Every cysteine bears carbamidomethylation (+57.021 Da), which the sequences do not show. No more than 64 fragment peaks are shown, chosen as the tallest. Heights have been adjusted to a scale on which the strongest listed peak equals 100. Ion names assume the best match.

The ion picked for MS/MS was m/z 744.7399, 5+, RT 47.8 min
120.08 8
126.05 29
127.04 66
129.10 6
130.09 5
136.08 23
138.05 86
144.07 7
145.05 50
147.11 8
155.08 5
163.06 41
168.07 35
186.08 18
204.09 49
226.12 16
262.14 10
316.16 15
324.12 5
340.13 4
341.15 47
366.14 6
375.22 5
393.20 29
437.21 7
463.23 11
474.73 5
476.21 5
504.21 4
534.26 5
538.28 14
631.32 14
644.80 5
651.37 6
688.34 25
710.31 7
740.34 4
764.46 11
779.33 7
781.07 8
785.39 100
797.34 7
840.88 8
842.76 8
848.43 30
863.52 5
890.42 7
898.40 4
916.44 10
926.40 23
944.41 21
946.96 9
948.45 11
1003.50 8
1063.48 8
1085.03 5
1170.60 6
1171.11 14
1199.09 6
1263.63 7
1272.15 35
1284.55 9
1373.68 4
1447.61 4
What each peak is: {"129.10": "y1-H2O", "130.09": "y1-NH3", "136.08": "imm. Y", "138.05": "oxonium HexNAc fragment", "144.07": "oxonium HexNAc fragment", "147.11": "y1", "168.07": "oxonium HexNAc-2H2O", "186.08": "oxonium HexNAc-H2O", "204.09": "oxonium HexNAc", "262.14": "y2", "340.13": "b3", "366.14": "oxonium HexHexNAc", "375.22": "y3", "538.28": "y4", "651.37": "y5", "764.46": "y6", "848.43": "Y1 3+", "863.52": "y7", "1170.60": "Y0 2+", "1171.11": "Y0 2+ isotope", "1272.15": "Y1 2+", "1373.68": "Y2 2+"}
Call: SDHVN(HexNAc2Hex6)RTEVSTNHVLIYLDK isolated at M+1 - 0.90
Mods: an N-glycan of composition HexNAc2Hex6 on N5 | Matched intensity: 36% | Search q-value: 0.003 | Measured neutral mass: 3718.663 Da (M+1 peak)

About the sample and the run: The digest was prepared with trypsin. Instrument | Q Exactive.